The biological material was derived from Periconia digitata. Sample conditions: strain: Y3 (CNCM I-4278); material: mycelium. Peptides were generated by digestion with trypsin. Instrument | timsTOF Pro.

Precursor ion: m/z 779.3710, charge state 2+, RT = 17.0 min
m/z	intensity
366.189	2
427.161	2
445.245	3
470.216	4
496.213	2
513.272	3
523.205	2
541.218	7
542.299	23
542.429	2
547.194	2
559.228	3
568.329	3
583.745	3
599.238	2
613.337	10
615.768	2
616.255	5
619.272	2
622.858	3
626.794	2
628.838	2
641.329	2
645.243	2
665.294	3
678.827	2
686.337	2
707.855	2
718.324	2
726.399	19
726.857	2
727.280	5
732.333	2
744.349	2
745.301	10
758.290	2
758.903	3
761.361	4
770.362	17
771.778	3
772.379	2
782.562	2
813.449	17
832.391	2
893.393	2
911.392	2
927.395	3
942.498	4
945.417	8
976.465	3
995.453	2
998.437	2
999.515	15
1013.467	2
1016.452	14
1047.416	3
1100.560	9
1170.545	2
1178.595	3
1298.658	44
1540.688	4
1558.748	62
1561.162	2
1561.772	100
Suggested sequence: GSDPTTGESLAPGGGVR [confident]
Molecular formula: C63H104N20O26
Matched intensity: 42%
Backbone bonds with an ion: 9 of 16
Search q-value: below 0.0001
Measured neutral mass: 1556.727 Da
Ions assigned: 445.245 = y5, 542.299 = y6, 613.337 = y7, 813.449 = y9, 942.498 = y10, 999.515 = y11, 1100.560 = y12, 1298.658 = y14, 559.228 = b6, 616.255 = b7, 745.301 = b8, 945.417 = b10, 1016.452 = b11, 1170.545 = b13, 641.329 = y14-NH3++, 541.218 = b6-H2O, 727.280 = b8-H2O, 927.395 = b10-H2O, 998.437 = b11-H2O, 770.362 = p-H2O++